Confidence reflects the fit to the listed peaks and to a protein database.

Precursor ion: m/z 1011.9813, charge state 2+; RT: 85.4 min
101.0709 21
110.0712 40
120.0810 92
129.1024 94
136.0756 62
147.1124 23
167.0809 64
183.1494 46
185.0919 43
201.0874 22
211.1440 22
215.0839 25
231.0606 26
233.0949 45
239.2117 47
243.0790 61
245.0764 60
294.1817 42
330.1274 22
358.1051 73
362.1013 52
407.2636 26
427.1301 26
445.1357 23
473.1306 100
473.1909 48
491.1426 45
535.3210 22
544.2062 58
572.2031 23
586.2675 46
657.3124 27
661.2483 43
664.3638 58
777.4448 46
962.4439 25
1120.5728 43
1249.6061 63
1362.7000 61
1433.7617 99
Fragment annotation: 147.11 [y(1) +K], 294.18 [y(2) +F], 407.26 [y(3) +L], 535.32 [y(4) +Q], 664.36 [y(5) +E], 777.44 [y(6) +L], 1120.57 [y(9) +DEV], 1249.61 [y(10) +E], 1362.70 [y(11) +I], 1433.76 [y(12) +A], 491.14 [b(4)], 661.25 [b(6) +VA], 129.10 [y(1)-H2O], 243.08 [b(2)-H2O], 358.11 [b(3)-H2O], 473.13 [b(4)-H2O], 572.20 [b(5)-H2O], 233.09 [a(2)], 231.06 [internal DD], 245.08 [internal ED], 330.13 [internal DDV], 362.10 [internal MDD], 101.07 [imm(Q)], 120.08 [imm(F)]
Match: EMDDVAIEDEVLEQLFK (confident)
Chemical formula: C88H139N19O33S
Mass error: -1.1 ppm
Explained intensity: 67%
Bond coverage: 11 of 16
Protein match: Nibrin (NBN, O60934)
Taxon: Homo sapiens
Neutral mass: 2021.948 Da
Stretches of unproven order: E1-D4, D9-V11

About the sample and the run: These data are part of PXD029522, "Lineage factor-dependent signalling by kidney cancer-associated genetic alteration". The sample material stems from Homo sapiens. Experimental condition: material: cells; health: clear cell renal cell carcinoma; treatment: anti-PAX8 pull-down. Digestion was done with trypsin. Spectra from Q Exactive, fragmentation method HCD.